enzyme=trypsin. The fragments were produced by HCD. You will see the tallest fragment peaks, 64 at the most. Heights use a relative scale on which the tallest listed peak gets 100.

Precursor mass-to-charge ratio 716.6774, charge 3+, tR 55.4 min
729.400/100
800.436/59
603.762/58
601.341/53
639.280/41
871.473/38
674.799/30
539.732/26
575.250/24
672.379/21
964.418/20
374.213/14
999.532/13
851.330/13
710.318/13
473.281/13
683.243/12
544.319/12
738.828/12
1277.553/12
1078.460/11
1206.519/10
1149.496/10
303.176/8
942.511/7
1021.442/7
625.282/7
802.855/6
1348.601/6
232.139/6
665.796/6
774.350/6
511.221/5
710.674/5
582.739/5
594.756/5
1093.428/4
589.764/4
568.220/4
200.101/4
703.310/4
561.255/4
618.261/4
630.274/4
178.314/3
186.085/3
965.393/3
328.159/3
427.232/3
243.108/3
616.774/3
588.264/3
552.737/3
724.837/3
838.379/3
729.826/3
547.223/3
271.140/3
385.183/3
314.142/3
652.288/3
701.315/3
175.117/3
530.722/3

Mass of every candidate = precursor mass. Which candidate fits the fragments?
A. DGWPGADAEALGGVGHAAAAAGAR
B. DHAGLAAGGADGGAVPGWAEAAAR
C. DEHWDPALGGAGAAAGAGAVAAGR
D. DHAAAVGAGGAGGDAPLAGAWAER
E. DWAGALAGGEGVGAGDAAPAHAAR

Option: C; peptide: DEHWDPALGGAGAAAGAGAVAAGR. Per candidate, the matched b and y ions number 3 for A, 2 for B, 34 for C, 2 for D and 1 for E.

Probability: 99%
Peak annotations: 175.117 y1; 232.139 y2; 303.176 y3; 374.213 y4; 473.281 y5; 544.319 y6; 601.341 y7; 672.379 y8; 729.400 y9; 800.436 y10; 871.473 y11; 942.511 y12; 999.532 y13; 568.220 b4; 683.243 b5; 851.330 b7; 964.418 b8; 1021.442 b9; 511.221 b9^2+; 1078.460 b10; 539.732 b10^2+; 1149.496 b11; 575.250 b11^2+; 1206.519 b12; 603.762 b12^2+; 1277.553 b13; 639.280 b13^2+; 1348.601 b14; 674.799 b14^2+; 710.318 b15^2+; 738.828 b16^2+; 774.350 b17^2+; 802.855 b18^2+; 838.379 b19^2+; 530.722 b10-H2O^2+; 594.756 b12-H2O^2+; 630.274 b13-H2O^2+; 665.796 b14-H2O^2+; 701.315 b15-H2O^2+; 729.826 b16-H2O^2+; 710.674 parent-H2O^3+; 186.085 GGA internal; 200.101 AGA internal; 243.108 GGAG internal; 271.140 AGAA internal